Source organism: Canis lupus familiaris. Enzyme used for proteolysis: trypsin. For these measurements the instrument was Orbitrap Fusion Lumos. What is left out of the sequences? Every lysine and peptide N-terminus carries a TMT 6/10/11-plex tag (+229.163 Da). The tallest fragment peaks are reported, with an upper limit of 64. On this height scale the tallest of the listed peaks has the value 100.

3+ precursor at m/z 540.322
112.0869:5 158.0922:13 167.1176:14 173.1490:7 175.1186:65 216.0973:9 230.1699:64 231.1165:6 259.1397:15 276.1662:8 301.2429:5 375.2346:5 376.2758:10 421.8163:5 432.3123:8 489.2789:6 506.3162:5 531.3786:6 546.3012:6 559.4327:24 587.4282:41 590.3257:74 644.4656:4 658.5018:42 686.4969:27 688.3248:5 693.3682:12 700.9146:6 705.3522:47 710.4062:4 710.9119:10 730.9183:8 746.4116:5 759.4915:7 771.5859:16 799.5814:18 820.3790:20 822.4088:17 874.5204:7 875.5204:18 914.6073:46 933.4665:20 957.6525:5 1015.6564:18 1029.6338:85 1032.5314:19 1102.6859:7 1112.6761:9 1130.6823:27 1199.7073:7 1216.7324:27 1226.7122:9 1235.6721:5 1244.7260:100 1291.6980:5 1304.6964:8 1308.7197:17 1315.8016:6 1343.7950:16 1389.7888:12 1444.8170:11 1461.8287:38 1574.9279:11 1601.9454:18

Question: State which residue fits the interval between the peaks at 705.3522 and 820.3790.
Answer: The gap is 115.0268, which matches aspartate (D), residue mass 115.0269.

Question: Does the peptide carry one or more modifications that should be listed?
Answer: No, there is none to report.

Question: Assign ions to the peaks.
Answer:
- 112.0869: immonium R-NH3
- 158.0922: y1-NH3
- 175.1186: y1
- 216.0973: internal-TN
- 230.1699: whole tag
- 259.1397: y2-NH3
- 276.1662: y2
- 375.2346: y3
- 489.2789: y4
- 506.3162: b5-H2O^2
- 559.4327: a1
- 587.4282: b1
- 590.3257: y5
- 658.5018: a2
- 686.4969: b2
- 688.3248: y6-NH3
- 705.3522: y6
- 771.5859: a3
- 799.5814: b3
- 820.3790: y7
- 914.6073: b4
- 933.4665: y8
- 1029.6338: b5
- 1032.5314: y9
- 1102.6859: a6
- 1112.6761: b6-H2O
- 1130.6823: b6
- 1216.7324: a7
- 1226.7122: b7-H2O
- 1244.7260: b7
- 1315.8016: a8
- 1343.7950: b8

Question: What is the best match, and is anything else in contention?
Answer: KVIDDTNVTR (confidence 99%)

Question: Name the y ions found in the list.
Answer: y1, y2, y3, y4, y5, y6, y7, y8 and y9.

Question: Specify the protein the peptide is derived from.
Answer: IF rod domain-containing protein (A0A8C0TP15), residues 188 to 197 (other genes whose proteins hold it: 1).

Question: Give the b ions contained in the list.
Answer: b1, b2, b3, b4, b5, b6, b7 and b8.